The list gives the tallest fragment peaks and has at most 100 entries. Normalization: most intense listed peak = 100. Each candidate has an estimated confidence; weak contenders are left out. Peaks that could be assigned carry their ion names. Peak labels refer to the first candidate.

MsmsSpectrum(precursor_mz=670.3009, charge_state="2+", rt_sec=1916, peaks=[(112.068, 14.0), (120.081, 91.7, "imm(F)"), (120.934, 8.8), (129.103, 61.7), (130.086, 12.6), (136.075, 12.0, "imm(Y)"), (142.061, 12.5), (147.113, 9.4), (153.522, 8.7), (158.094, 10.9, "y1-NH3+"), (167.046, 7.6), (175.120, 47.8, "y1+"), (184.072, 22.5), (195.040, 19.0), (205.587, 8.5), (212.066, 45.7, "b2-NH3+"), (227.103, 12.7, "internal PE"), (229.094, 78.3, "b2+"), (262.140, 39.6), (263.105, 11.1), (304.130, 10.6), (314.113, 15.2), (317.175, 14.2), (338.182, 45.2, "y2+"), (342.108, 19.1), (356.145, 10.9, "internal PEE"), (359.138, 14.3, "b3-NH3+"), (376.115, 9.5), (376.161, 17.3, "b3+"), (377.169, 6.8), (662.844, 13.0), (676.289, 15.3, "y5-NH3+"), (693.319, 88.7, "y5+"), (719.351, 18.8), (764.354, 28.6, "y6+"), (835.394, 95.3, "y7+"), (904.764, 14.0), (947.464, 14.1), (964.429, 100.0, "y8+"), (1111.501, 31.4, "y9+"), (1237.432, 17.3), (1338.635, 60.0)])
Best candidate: NNFEAAPEEYR (confident)
Calculated mass: 1338.5840 Da
Precursor error: +2.4 ppm
Bonds covered: 7 of 10
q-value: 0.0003
Protein: HDOD domain-containing protein (TPE_2293, S5ZQ42)
Position in protein: 429-439

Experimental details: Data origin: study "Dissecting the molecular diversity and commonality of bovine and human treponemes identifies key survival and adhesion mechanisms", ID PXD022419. Conditions of this sample: organism: Treponema pedis; material: cell pellet. The proteins were cleaved with trypsin. For these measurements the instrument was Q Exactive.